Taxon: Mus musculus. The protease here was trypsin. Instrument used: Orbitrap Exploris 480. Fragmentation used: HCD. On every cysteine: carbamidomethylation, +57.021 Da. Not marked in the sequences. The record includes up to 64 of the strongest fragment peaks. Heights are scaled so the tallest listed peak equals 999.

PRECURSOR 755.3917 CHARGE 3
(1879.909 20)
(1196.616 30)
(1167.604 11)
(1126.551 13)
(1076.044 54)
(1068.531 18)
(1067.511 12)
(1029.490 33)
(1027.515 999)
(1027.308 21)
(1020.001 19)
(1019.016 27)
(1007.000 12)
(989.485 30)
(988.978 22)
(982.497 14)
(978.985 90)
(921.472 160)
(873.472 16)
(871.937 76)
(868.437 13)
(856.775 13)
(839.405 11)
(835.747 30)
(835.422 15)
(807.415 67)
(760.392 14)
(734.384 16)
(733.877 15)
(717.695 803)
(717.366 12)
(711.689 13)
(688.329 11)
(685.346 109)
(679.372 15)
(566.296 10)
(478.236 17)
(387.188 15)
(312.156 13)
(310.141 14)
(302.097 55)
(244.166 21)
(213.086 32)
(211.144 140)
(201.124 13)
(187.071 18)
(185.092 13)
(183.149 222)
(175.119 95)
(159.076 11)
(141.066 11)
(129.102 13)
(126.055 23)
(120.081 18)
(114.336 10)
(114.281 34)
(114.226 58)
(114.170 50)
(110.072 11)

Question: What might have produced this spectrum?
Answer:
- LPPDVEFNRPFLCILYDR | near certain, 99%

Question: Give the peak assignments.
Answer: 175.119 = y1, 566.296 = y4, 679.372 = y5, 839.405 = y6, 1196.616 = y9, 733.877 = y11^2+, 807.415 = y12^2+, 871.937 = y13^2+, 921.472 = y14^2+, 978.985 = y15^2+, 1027.515 = y16^2+, 685.346 = y16^3+, 1076.044 = y17^2+, 717.695 = y17^3+, 211.144 = b2, 1068.531 = b9, 1019.016 = y16-NH3^2+, 1067.511 = y17-NH3^2+, 183.149 = a2, 185.092 = int PD-CO, 213.086 = int PD, 310.141 = int PPD, 312.156 = int PDV, 120.081 = F immonium, 734.384 = y11^2+ isotope